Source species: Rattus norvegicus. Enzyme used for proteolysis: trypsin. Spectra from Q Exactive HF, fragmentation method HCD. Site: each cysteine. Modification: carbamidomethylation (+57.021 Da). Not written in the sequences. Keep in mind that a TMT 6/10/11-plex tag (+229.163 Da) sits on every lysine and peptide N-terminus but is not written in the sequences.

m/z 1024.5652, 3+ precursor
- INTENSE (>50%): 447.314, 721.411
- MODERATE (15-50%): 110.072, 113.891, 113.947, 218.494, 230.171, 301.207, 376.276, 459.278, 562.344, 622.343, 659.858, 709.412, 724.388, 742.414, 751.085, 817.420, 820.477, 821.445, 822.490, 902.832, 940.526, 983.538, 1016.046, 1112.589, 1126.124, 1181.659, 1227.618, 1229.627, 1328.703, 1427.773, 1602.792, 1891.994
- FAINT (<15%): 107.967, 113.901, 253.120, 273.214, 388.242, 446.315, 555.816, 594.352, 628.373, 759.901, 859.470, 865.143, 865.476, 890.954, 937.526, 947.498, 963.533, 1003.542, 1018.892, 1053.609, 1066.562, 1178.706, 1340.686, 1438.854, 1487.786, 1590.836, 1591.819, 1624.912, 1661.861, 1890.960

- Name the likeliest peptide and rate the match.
  APMVNPTLGAHEADFLKPSGTLISF
Estimated confidence: very strong

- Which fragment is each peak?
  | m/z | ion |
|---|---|
| 110.072 | imm H |
| 230.171 | intact tag |
| 253.120 | y2 |
| 273.214 | a1 |
| 301.207 | b1 |
| 628.373 | b4 |
| 659.858 | b11^2 |
| 724.388 | y7 |
| 742.414 | b5 |
| 759.901 | b13^2 |
| 817.420 | b14^2 |
| 821.445 | y8 |
| 890.954 | b15^2 |
| 940.526 | b7 |
| 947.498 | b16^2 |
| 1018.892 | precursor-NH3^3 |
| 1053.609 | b8 |
| 1126.124 | b17^2 |
| 1178.706 | y9 |
| 1181.659 | b10 |
| 1328.703 | y23-H2O^2 |
| 1438.854 | y11 |
| 1624.912 | y13 |

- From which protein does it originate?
  proton-translocating NAD(P)(+) transhydrogenase (Nnt, A0A8I6A0P0), residues 185 to 209.

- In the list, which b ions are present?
  b1, b4, b5, b7, b8, b10, b11, b13, b14, b15, b16 and b17.